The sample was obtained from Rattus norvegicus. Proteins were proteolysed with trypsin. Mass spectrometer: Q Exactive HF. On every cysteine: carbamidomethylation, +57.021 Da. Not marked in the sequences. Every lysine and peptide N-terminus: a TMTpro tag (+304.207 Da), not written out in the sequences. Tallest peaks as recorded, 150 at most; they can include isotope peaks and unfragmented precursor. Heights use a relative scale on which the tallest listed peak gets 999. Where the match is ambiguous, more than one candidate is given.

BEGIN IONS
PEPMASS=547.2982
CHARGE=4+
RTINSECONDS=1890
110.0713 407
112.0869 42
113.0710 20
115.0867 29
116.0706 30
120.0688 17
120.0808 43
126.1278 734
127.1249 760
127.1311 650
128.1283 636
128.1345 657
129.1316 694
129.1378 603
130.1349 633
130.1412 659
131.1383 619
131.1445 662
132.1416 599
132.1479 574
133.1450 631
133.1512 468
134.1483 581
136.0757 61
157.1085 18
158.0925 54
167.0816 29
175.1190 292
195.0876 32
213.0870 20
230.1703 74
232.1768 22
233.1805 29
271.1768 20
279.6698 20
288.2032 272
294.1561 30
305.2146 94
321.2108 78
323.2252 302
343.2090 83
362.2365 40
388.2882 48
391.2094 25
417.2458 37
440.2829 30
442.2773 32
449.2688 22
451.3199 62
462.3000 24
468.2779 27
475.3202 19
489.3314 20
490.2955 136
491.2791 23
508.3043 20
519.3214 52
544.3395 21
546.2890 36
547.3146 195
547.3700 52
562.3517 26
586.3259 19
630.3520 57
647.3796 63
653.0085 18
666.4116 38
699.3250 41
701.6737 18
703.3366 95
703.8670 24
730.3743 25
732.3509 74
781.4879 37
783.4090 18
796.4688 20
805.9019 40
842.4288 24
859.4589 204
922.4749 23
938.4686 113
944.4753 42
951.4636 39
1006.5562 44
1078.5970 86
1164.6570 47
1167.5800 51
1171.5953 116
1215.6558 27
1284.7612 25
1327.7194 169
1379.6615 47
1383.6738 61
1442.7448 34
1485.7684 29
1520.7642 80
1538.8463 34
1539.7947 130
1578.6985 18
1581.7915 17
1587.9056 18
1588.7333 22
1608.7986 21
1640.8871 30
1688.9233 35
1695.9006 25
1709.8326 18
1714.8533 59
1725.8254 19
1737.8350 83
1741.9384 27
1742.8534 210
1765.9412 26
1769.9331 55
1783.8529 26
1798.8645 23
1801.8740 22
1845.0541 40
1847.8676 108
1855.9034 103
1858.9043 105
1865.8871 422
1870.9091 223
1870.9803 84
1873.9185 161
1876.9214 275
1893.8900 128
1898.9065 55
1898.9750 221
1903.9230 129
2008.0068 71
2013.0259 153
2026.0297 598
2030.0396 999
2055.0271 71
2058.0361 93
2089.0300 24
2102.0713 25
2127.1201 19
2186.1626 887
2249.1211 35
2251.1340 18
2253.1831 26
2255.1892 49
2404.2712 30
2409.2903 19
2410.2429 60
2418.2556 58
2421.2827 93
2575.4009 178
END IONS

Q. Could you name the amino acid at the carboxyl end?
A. R (arginine).

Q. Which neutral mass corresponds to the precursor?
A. 2185.164 Da, found by subtracting 1.00728 from the m/z and multiplying the difference by 4.

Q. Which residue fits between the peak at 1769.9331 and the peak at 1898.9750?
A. Taking the difference yields 129.0419, in agreement with glutamate (E), residue mass 129.0426.

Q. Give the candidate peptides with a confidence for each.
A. GERPDYKGEEELR - 99%

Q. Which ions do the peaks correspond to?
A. [(112.0869, "imm(R-17)"), (126.1278, "tag reporter"), (127.1249, "tag reporter"), (127.1311, "tag reporter"), (128.1283, "tag reporter"), (128.1345, "tag reporter"), (129.1316, "tag reporter"), (129.1378, "tag reporter"), (130.1349, "tag reporter"), (130.1412, "tag reporter"), (131.1383, "tag reporter"), (131.1445, "tag reporter"), (132.1416, "tag reporter"), (132.1479, "tag reporter"), (133.1450, "tag reporter"), (133.1512, "tag reporter"), (134.1483, "tag reporter"), (136.0757, "imm(Y)"), (157.1085, "y1-18"), (158.0925, "y1-17"), (175.1190, "y1"), (271.1768, "y2-17"), (288.2032, "y2"), (305.2146, "intact tag"), (362.2365, "b1"), (417.2458, "y3"), (491.2791, "b2"), (630.3520, "b3-17"), (647.3796, "b3"), (732.3509, "y6"), (842.4288, "b5-17"), (859.4589, "b5"), (1164.6570, "y7"), (1327.7194, "y8"), (1442.7448, "y9"), (1539.7947, "y10"), (1640.8871, "b9"), (1695.9006, "y11"), (1741.9384, "a10"), (1769.9331, "b10"), (1870.9803, "a11"), (1898.9750, "b11"), (2186.1626, "precursor")]